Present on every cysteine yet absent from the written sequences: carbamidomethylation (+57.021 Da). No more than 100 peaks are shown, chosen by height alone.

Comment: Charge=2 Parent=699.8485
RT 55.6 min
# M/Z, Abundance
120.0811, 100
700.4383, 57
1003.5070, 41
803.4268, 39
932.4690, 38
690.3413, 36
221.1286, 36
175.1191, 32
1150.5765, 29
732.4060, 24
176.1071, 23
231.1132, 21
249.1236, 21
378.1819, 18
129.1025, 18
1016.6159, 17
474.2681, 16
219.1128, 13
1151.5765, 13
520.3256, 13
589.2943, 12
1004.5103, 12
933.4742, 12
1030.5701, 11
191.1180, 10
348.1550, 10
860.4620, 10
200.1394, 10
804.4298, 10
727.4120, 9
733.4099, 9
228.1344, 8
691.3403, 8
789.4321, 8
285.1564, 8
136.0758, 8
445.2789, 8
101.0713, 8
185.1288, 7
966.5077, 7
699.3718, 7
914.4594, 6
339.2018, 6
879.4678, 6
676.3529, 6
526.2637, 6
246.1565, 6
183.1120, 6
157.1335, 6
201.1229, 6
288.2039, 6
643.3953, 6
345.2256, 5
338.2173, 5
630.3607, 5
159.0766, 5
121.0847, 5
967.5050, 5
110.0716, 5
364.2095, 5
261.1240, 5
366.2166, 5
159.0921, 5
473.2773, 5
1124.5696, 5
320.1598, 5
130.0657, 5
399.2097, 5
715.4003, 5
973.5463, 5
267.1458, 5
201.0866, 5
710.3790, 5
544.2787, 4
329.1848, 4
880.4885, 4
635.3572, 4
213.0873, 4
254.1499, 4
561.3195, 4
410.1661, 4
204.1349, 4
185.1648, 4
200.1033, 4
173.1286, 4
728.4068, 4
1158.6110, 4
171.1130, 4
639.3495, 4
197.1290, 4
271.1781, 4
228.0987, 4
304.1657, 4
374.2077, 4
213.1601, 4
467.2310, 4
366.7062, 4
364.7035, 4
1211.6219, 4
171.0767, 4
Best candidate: FTFAELTDEVAR [0.99]
Monoisotopic mass: 1397.6827 Da | Intensity explained: 53% | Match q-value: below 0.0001 | Residues whose order the peaks leave open: F1-T2
Fragment ions:
ion	m/z
y1	175.12
y2	246.16
y3	345.23
y4	474.27
y5	589.29
y6	690.34
y7	803.43
y8	932.47
y9	1003.51
y10	1150.58
b2	249.12
b4	467.23
y8-H2O	914.46
b2-H2O	231.11
b3-H2O	378.18
a2	221.13
internal VA	171.11
internal FA-CO	191.12
internal AE	201.09
internal FA	219.11
internal TFA	320.16
internal FAE	348.16
imm. F	120.08
imm. F 13C	121.08
y6 13C	691.34
y7 13C	804.43
y8 13C	933.47
y9 13C	1004.51
y10 13C	1151.58
Likely also present: QSGATVLASASGTSFPDVFVR (3+), giving y4 520.33, y6 732.41, y7 879.47, y8 966.51, y10 1124.57

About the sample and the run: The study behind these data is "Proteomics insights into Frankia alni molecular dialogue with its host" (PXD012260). Material from Frankia alni ACN14a was analysed. Sample conditions: strain: ACN14a. enzyme=trypsin. The instrument used was Q Exactive.